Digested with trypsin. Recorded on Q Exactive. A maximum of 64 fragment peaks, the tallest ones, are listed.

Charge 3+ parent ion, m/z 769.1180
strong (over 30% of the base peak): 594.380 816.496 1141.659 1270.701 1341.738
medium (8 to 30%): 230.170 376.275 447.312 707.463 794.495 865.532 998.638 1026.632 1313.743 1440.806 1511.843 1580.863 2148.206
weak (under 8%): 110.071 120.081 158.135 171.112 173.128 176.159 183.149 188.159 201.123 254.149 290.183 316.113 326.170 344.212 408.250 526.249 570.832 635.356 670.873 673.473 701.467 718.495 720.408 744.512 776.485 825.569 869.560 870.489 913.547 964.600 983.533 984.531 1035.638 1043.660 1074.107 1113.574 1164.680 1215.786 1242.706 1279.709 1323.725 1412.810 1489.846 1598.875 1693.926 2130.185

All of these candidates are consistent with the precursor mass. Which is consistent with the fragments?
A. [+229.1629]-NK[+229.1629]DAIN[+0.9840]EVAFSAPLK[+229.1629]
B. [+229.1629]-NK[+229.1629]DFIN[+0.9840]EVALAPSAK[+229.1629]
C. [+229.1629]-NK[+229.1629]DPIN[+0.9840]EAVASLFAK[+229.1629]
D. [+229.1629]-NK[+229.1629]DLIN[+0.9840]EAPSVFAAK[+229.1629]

Result: C, [+229.1629]-NK[+229.1629]DPIN[+0.9840]EAVASLFAK[+229.1629]. Match counts for b and y ions: 5 for A, 6 for B, 22 for C and 6 for D.

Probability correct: 0.99
Peak annotations:
120.081,imm F
171.112,internal AV
173.128,internal SL-CO
201.123,internal SL
230.170,intact tag
316.113,internal N[+0.9840]EA
326.170,internal DPI
344.212,b1
376.275,y1
447.312,y2
526.249,internal PIN[+0.9840]EA
594.380,y3
673.473,a2
701.467,b2
707.463,y4
776.485,y5-H2O
794.495,y5
816.496,b3
865.532,y6
913.547,b4
964.600,y7
998.638,a5
1026.632,b5
1035.638,y8
1141.659,b6
1164.680,y9
1242.706,a7
1270.701,b7
1279.709,y10
1313.743,a8
1323.725,b8-H2O
1341.738,b8
1412.810,a9
1440.806,b9
1489.846,y12
1511.843,b10
1580.863,b11-H2O
1598.875,b11